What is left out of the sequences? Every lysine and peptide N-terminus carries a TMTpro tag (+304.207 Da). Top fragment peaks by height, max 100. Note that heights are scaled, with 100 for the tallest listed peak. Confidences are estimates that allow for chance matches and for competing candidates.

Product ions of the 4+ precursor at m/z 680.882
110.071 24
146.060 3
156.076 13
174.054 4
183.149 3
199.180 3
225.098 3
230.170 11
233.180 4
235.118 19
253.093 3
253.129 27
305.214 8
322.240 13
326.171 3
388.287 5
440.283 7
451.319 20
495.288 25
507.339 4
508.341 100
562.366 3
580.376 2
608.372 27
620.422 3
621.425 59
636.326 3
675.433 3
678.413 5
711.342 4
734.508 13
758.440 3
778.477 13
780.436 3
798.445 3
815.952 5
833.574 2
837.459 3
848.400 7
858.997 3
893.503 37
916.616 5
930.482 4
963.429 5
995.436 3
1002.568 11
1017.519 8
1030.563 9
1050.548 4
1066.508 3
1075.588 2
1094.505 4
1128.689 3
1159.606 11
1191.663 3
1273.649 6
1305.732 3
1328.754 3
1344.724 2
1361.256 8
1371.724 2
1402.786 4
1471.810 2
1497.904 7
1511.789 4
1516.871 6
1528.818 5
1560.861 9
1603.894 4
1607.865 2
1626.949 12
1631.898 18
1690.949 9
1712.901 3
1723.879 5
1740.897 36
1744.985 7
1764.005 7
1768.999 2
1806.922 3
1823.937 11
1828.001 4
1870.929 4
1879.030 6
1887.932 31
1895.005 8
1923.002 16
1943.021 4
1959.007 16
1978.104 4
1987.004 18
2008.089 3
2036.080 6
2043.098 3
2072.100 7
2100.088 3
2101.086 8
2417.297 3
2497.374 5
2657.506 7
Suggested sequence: W[Trp->Kynurenin]LAVDHENVRPDM[Oxidation]VLLGK, 65% / W[Trp->Kynurenin]LAVDHENVRP[Oxidation]DMVLLGK, 20%
Same sequence; the site is what is uncertain.
From protein: Ornithine aminotransferase, mitochondrial (Oat, P29758) | Protein positions: 275-292 | Protein's organism: Mus musculus | Observed mass: 2719.499 Da
Fragment annotation, assuming the first: 451.319: y_1 | 508.341: y_2 | 621.425: y_3 | 734.508: y_4 | 833.574: y_5 | 1690.949: y_12 | 1828.001: y_13 | 1943.021: y_14 | 495.288: b_1 | 608.372: b_2 | 778.477: b_4 | 893.503: b_5 | 1030.563: b_6 | 1159.606: b_7 | 1273.649: b_8 | 1528.818: b_10 | 1740.897: b_12 | 1887.932: b_13 | 1987.004: b_14 | 2100.088: b_15 | 1050.548: b_15²⁺ | 916.616: y_6-CH4SO | 1128.689: y_8-CH4SO | 1497.904: y_11-CH4SO | 1626.949: y_12-CH4SO | 837.459: y_12-NH3²⁺ | 1764.005: y_13-CH4SO | 1879.030: y_14-CH4SO | 1978.104: y_15-CH4SO | 1511.789: b_10-NH3 | 1607.865: b_11-H2O | 1723.879: b_12-NH3 | 1823.937: b_13-CH4SO | 1923.002: b_14-CH4SO | 2036.080: b_15-CH4SO | 580.376: a_2 | 1002.568: a_6 | 1712.901: a_12 | 1959.007: a_14 | 2072.100: a_15 | 225.098: internal DH-CO | 253.093: internal DH | 110.071: imm. H | 305.214: whole tag

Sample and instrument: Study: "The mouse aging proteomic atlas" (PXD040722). Source species: Mus musculus. The sample: strain: C57BL/6J; genotype: wild type; mixed in run: ages 6, 15, 24 and 30 months. Enzyme: trypsin. Instrument | Orbitrap Fusion Lumos.